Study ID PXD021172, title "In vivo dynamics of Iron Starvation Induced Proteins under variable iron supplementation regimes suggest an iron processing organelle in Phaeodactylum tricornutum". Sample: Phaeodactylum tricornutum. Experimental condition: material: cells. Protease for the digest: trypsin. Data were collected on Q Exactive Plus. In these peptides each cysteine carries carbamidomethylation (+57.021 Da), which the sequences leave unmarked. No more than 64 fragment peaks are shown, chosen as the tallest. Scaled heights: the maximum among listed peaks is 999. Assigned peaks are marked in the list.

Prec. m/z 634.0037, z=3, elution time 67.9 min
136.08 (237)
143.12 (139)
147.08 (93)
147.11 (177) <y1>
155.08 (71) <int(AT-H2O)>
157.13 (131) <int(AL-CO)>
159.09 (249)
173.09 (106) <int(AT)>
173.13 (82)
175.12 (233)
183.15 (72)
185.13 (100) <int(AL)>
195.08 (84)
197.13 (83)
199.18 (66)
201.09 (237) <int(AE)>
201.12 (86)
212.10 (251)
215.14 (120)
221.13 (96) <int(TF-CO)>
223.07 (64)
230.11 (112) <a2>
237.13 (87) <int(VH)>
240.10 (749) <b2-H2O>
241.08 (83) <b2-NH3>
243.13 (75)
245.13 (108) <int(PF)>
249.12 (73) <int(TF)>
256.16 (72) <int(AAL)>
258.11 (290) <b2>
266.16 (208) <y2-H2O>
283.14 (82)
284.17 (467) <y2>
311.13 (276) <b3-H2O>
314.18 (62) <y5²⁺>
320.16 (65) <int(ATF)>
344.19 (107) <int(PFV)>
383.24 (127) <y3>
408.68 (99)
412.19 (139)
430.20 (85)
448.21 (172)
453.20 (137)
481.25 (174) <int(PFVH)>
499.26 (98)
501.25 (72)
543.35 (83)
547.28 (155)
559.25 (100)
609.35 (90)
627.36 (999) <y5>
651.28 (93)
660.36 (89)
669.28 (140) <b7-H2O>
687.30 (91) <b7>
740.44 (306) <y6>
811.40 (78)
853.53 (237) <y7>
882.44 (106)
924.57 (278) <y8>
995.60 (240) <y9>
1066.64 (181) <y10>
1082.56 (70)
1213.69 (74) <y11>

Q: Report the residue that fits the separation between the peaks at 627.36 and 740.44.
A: With a residue mass of 113.08, leucine or isoleucine (L/I) matches the gap of 113.08.

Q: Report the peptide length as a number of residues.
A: Residue count: 18.

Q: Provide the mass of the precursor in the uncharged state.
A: It is 1898.989 Da, since (m/z − 1.00728) × 3 gives that value.

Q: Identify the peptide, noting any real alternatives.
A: EQAEGATFAAALLPFVHK (confidence 99%)

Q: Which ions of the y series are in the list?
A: y1, y2, y3, y5, y6, y7, y8, y9, y10 and y11.

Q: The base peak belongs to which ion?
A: The ion at m/z 627.36 is y5, corresponding to the last 5 residues (PFVHK), charge 1+.

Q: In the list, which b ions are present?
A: b2 and b7.

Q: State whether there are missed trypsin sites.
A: None.